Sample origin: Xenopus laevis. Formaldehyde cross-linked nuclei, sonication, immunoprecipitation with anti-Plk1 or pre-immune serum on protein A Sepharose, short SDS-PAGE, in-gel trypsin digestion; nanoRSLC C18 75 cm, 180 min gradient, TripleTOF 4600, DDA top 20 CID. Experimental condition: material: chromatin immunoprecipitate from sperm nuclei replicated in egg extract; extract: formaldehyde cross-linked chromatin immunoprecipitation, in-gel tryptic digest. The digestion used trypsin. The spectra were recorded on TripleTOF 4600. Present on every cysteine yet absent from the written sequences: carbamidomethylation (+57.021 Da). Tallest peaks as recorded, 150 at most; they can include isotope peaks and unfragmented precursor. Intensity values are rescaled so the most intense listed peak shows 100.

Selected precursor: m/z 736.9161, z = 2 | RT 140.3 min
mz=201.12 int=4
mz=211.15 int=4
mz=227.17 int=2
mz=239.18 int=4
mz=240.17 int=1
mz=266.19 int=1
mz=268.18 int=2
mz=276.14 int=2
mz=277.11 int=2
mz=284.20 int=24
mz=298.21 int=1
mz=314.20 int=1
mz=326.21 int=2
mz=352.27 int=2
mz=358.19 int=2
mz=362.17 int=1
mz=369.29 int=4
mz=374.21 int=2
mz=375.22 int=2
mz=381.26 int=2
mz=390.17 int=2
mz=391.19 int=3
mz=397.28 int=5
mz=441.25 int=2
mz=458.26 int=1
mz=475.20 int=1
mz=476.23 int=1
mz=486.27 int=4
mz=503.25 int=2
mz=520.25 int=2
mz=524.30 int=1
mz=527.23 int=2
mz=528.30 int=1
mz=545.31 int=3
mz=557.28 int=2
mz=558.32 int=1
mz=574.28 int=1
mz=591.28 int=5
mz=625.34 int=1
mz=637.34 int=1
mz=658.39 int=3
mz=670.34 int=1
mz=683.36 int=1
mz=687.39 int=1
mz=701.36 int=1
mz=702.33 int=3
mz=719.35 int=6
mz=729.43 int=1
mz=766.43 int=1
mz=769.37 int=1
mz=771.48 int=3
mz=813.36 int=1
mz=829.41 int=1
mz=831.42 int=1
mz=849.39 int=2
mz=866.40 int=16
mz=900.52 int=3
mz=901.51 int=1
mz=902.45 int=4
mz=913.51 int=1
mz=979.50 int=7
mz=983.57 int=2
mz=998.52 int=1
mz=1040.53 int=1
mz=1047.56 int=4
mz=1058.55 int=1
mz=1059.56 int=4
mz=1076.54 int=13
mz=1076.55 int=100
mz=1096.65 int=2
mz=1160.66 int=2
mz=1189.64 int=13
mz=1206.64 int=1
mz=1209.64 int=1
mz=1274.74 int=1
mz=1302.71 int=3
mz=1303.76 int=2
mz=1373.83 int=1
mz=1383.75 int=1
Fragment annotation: 391.19 (y3); 591.28 (y5); 866.40 (y7); 1076.54 (y9); 1302.71 (y11); 284.20 (b3); 397.28 (b4); 266.19 (b3-H2O); 369.29 (a4); 486.27 (int(PLFQ))
Peptide matches: {"VALLPLFQAETDR": 0.99}
Elemental formula: C67H109N17O20 | Precursor error: +9.6 ppm | Intensity explained: 25% | Backbone bonds with an ion: 6 of 12 | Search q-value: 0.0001 | From protein: NADH dehydrogenase [ubiquinone] 1 alpha subcomplex subunit 13 (ndufa13.L, Q66KN4) | Location: 69-81 | Order taken from the database: V1-A2, P5-L6, F7-Q8, A9-E10, T11-R13